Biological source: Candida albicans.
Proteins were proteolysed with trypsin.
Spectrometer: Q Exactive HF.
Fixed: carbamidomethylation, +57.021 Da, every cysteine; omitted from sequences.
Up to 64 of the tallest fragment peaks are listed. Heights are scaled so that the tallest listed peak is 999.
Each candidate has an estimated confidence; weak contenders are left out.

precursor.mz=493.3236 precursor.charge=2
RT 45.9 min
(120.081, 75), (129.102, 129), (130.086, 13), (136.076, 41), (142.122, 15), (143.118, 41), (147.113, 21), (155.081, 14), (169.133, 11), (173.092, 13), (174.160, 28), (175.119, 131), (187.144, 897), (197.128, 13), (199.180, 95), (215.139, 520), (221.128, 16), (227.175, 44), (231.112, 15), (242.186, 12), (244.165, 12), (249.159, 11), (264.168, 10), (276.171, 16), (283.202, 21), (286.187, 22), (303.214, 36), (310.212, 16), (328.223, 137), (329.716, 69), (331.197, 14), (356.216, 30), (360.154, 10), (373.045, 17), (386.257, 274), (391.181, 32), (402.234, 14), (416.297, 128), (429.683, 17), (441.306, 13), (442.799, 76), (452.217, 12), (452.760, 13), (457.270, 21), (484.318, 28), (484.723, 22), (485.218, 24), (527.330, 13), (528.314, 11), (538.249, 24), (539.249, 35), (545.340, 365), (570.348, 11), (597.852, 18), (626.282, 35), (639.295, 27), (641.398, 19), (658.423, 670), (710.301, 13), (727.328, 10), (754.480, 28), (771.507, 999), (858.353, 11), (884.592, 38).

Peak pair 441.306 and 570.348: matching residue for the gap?
A gap of 129.042 fits glutamate (E), residue mass 129.043.

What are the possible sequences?
TILLELRK
Certainty: 99%

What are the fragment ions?
mz,ion
147.113,y(1) +K
303.214,y(2) +R
416.297,y(3) +L
545.340,y(4) +E
658.423,y(5) +L
329.716,y(5)^2
771.507,y(6) +L
386.257,y(6)^2
884.592,y(7) +I
442.799,y(7)^2
215.139,b(2) +TI
328.223,b(3) +L
441.306,b(4) +L
570.348,b(5) +E
129.102,y(1)-18
130.086,y(1)-17
286.187,y(2)-17
527.330,y(4)-18
528.314,y(4)-17
264.168,y(4)-18^2
641.398,y(5)-17
754.480,y(6)-17
197.128,b(2)-18
310.212,b(3)-18
187.144,a(2)
484.318,parent-18^2
199.180,internal IL-28
227.175,internal IL
356.216,internal LLE

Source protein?
E2 ubiquitin-conjugating protein (MMS2, A0A1D8PFF9), residues 111 to 118.

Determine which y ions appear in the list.
y1, y2, y3, y4, y5, y6 and y7.

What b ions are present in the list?
b2, b3, b4 and b5.

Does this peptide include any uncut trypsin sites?
Number missed: 1, directly after R7.